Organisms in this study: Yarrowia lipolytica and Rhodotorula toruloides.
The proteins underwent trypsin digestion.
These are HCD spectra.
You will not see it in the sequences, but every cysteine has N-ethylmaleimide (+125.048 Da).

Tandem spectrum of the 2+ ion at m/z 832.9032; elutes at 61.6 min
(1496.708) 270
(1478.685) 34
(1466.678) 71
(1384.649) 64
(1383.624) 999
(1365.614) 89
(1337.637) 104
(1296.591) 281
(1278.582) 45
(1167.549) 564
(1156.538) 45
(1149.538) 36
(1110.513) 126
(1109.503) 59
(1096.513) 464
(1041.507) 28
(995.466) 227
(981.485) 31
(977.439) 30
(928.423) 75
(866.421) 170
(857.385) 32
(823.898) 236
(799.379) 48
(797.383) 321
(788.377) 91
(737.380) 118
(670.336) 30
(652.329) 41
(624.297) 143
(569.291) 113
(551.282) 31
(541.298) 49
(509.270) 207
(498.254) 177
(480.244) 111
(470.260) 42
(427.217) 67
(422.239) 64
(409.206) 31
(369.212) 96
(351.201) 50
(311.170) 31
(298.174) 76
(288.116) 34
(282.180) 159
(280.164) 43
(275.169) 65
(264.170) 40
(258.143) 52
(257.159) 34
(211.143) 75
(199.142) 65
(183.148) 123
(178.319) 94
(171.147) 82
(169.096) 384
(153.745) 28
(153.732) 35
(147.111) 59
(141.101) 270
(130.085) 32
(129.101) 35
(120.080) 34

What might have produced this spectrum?
APISEATEELDSFQK, secure, 99%

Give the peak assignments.
147.111 is y1; 275.169 is y2; 422.239 is y3; 509.270 is y4; 624.297 is y5; 737.380 is y6; 866.421 is y7; 995.466 is y8; 1096.513 is y9; 1167.549 is y10; 1296.591 is y11; 1383.624 is y12; 1496.708 is y13; 797.383 is y14++; 169.096 is b2; 282.180 is b3; 369.212 is b4; 498.254 is b5; 569.291 is b6; 670.336 is b7; 799.379 is b8; 928.423 is b9; 1041.507 is b10; 1156.538 is b11; 129.101 is y1-H2O; 130.085 is y1-NH3; 257.159 is y2-H2O; 258.143 is y2-NH3; 1149.538 is y10-H2O; 1278.582 is y11-H2O; 1365.614 is y12-H2O; 1478.685 is y13-H2O; 788.377 is y14-H2O++; 264.170 is b3-H2O; 351.201 is b4-H2O; 480.244 is b5-H2O; 551.282 is b6-H2O; 652.329 is b7-H2O; 141.101 is a2; 470.260 is a5; 541.298 is a6; 823.898 is p-H2O++; 183.148 is PI-CO internal; 211.143 is PI internal; 280.164 is PIS-H2O internal; 288.116 is SEA internal; 298.174 is PIS internal; 427.217 is PISE internal; 120.080 is imm(F)

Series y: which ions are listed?
y1, y2, y3, y4, y5, y6, y7, y8, y9, y10, y11, y12, y13 and y14.